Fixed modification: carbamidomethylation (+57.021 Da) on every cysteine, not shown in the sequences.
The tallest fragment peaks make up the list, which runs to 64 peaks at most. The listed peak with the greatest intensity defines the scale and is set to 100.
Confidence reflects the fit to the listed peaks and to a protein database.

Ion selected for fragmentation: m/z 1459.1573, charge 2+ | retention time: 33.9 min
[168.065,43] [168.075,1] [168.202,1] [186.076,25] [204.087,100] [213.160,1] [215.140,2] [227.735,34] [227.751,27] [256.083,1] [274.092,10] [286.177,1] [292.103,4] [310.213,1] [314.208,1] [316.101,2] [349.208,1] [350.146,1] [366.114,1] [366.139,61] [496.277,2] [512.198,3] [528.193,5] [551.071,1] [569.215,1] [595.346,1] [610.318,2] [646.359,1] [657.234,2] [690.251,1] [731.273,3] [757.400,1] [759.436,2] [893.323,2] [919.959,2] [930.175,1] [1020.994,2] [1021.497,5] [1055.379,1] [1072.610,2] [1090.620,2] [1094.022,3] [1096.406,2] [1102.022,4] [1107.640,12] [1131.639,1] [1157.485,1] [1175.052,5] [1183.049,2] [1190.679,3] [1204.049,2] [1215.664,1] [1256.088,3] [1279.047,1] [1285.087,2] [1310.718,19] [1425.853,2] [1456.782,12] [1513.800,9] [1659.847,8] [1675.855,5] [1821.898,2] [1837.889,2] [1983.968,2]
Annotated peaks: 168.065 [ox HexNAc-2H2O]; 186.076 [ox HexNAc-H2O]; 204.087 [ox HexNAc]; 213.160 [b2]; 215.140 [int. LT]; 286.177 [int. TLA]; 314.208 [b3]; 349.208 [y3]; 366.139 [ox HexHexNAc]; 496.277 [y4]; 512.198 [ox HexHexNAcFuc]; 528.193 [ox Hex2HexNAc]; 595.346 [b6-NH3]; 610.318 [y5]; 757.400 [Y2++]; 759.436 [b7]; 1107.640 [Y0]; 1310.718 [Y1]; 1456.782 [Y1+Fuc]; 1513.800 [Y2]; 1659.847 [Y2+Fuc]; 1675.855 [Y3]; 1837.889 [Y4]
Likeliest peptide: VLTLANFTTK with an N-glycan of about 1810 Da, composition not settled
Probability correct: 0.90

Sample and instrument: The peptides come from proteins digested with trypsin. The spectra were recorded with HCD fragmentation.